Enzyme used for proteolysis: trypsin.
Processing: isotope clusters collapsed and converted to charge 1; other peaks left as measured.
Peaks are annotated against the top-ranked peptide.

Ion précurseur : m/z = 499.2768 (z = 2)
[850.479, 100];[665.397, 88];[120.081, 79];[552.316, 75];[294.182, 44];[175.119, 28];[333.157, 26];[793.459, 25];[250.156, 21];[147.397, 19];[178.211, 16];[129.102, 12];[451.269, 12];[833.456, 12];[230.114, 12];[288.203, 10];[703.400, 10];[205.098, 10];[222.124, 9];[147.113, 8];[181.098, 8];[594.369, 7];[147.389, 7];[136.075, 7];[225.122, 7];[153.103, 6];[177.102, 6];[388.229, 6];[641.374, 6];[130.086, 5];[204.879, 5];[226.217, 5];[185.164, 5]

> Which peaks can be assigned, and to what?
850.479 is y(7), 665.397 is y(5), 120.081 is Imm-F, 552.316 is y(4), 175.119 is y(1), 333.157 is b(3), 793.459 is y(6), 451.269 is y(3), 833.456 is y(7)-NH3, 288.203 is y(2), 205.098 is b(2), 136.075 is Imm-Y, 177.102 is a(2), 388.229 is y(6)-H2O^2+

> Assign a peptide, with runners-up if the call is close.
FGQLTYLR
Match probability: 0.99

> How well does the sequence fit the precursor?
The calculated m/z comes out at 499.2769, for an error of -0.2 ppm.

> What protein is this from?
Elongation factor G, mitochondrial (LOC118273526, A0A9R0ENB6, Spodoptera frugiperda), residues 360 to 367 (shared; other genes: 2).

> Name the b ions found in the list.
b2 and b3.